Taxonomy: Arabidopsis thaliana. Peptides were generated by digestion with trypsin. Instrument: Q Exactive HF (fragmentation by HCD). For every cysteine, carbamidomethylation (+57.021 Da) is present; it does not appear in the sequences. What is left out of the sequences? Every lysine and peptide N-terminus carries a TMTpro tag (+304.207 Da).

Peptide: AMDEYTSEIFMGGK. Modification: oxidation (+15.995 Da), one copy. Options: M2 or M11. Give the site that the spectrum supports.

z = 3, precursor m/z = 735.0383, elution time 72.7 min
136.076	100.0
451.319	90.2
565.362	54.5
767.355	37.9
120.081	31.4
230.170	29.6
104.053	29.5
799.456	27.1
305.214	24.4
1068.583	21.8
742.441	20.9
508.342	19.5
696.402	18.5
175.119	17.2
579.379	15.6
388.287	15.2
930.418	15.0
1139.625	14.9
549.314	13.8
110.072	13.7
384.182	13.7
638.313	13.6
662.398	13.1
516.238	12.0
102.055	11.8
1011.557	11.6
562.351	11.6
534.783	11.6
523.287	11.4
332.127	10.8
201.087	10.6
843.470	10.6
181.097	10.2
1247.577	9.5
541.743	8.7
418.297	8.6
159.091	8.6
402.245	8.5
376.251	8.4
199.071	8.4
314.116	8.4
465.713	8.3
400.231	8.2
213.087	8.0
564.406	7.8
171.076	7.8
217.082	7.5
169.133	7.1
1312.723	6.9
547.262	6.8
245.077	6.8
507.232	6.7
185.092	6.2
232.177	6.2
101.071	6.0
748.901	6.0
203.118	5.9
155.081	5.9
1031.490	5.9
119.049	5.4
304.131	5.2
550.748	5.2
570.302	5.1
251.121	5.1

site: M2 | peptide: AM(+15.99)DEYTSEIFMGGK. The ions y4 at 696.402, b4 at 767.355 and b5 at 930.418 fit M2 and not M11.

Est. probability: 0.99
Fragment matches: 136.076 = immonium Y; 451.319 = y1; 565.362 = y3; 767.355 = b4; 120.081 = immonium F; 104.053 = immonium M; 305.214 = whole tag; 508.342 = y2; 696.402 = y4; 930.418 = b5; 638.313 = b3; 102.055 = immonium E; 523.287 = b2; 843.470 = y5; 376.251 = b1; 199.071 = internal SE-H2O; 217.082 = internal SE; 245.077 = internal DE